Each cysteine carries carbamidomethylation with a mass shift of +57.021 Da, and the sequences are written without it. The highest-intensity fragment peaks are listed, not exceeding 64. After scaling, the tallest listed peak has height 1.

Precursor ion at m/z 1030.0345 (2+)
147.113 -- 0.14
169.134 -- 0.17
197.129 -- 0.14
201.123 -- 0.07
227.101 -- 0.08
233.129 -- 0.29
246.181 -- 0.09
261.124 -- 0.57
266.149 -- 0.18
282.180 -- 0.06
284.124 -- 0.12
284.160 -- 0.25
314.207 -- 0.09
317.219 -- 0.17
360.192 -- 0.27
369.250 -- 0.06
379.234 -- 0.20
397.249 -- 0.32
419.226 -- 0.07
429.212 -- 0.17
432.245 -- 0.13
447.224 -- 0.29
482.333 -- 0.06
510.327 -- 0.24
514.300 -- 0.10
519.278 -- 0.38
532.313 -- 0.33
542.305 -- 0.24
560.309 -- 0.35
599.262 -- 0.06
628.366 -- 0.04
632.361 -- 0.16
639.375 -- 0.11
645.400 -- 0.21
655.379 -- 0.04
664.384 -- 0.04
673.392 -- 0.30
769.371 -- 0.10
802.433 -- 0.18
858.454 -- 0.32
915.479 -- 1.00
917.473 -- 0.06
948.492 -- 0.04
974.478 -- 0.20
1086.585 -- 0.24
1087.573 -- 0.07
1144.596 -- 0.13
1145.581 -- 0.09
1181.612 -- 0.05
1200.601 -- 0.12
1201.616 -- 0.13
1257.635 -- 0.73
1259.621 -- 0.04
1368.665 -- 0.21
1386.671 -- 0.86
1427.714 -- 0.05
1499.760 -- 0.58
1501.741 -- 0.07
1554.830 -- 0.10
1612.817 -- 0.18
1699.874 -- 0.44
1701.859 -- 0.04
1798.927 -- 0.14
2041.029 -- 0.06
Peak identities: 147.113 = y1 | 169.134 = PV-CO internal | 197.129 = PV internal | 201.123 = SL internal | 227.101 = PE internal | 233.129 = a2 | 246.181 = y2 | 261.124 = b2 | 266.149 = PVS-H2O internal | 284.124 = GPE internal | 284.160 = PVS internal | 314.207 = SLI internal | 317.219 = y3 | 360.192 = b3 | 419.226 = a4 | 429.212 = b4-H2O | 432.245 = y4 | 447.224 = b4 | 510.327 = PVSLI internal | 519.278 = y5 | 532.313 = a5 | 560.309 = b5 | 632.361 = y6 | 639.375 = PVSLIE internal | 645.400 = a6 | 655.379 = b6-H2O | 673.392 = b6 | 802.433 = b7 | 858.454 = y8 | 915.479 = y9 | 974.478 = b9 | 1144.596 = b11 | 1200.601 = y12 | 1201.616 = b12 | 1257.635 = y13 | 1368.665 = y14-H2O | 1386.671 = y14 | 1427.714 = b14 | 1499.760 = y15 | 1699.874 = y17
Proposed sequence: YPVSLIEGDGIGPEISDAVK
Match confidence: 0.99
Formula: C92H147N21O32 | Bonds covered: 16 of 19 | Observed mass: 2058.054 Da | Order not fixed by the main ion series: Y1-P2, G10-I11, P13-E14

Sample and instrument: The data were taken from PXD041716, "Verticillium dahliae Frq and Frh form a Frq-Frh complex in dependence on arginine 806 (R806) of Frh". organism=Verticillium dahliae JR2. Recorded for this sample: strain: JR2; material: mycelium; medium: simulated xylem medium; time: 2 days; extract: GFP pull-down eluate. Cleaved with trypsin. Analysis was carried out on Q Exactive HF. Fragment peaks have been charge-reduced to 1+ wherever their charge could be determined.